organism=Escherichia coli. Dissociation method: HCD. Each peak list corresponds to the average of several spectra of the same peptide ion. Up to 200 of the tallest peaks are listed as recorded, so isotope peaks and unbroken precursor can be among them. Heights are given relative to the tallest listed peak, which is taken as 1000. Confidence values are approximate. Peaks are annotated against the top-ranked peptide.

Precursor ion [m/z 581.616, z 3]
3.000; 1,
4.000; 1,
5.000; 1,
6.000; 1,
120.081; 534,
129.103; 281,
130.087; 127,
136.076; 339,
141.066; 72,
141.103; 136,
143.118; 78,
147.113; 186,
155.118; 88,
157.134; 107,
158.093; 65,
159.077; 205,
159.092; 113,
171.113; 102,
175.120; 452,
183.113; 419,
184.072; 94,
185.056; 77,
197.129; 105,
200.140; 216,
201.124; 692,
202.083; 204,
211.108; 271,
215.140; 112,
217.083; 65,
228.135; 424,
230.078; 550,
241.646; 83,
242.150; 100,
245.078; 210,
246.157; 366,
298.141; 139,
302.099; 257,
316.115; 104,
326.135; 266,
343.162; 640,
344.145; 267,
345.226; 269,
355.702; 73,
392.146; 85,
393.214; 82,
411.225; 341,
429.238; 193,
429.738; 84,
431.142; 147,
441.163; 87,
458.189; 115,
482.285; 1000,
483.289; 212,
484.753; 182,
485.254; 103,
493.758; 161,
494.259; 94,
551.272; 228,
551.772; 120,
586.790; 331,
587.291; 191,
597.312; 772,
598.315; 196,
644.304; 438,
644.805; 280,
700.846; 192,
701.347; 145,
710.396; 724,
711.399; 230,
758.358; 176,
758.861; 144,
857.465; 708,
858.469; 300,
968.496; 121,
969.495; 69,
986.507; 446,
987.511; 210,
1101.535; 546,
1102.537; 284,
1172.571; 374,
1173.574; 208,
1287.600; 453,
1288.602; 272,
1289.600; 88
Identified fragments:
imm F 120.08
int. VA-28 143.12
y1-17 158.09
int. VA 171.11
y1 175.12
a2 200.14
int. ND-28 202.08
b2-17 211.11
int. DE-28 217.08
b2 228.14
int. ND 230.08
y4^2 241.65
int. DE 245.08
y2 246.16
int. DAD 302.10
int. ADE 316.12
b3-17 326.14
b3 343.16
int. DLD 344.15
y3 345.23
y6^2 355.70
int. DEF 392.15
y7^2 429.24
y7^2+i 429.74
int. DADE 431.14
int. NDLD 458.19
y4 482.29
y4+i 483.29
y8-18^2 484.75
y8-18^2+i 485.25
y8^2 493.76
y8^2+i 494.26
y9^2 551.27
y9^2+i 551.77
y10^2 586.79
y10^2+i 587.29
y5 597.31
y5+i 598.32
y11^2 644.30
y11^2+i 644.81
y12^2 700.85
y12^2+i 701.35
y6 710.40
y6+i 711.40
y13^2 758.36
y13^2+i 758.86
y7 857.47
y7+i 858.47
y8-18 968.50
y8-18+i 969.50
y8 986.51
y8+i 987.51
y9 1101.54
y9+i 1102.54
y10 1172.57
y10+i 1173.57
y11 1287.60
y11+i 1288.60
y11+2i 1289.60
Call: INDLDADEFLDHVAR
Probability correct: 0.99
Could also be: n/a
Calculated mass: 1741.8271 Da
Intensity explained: 80%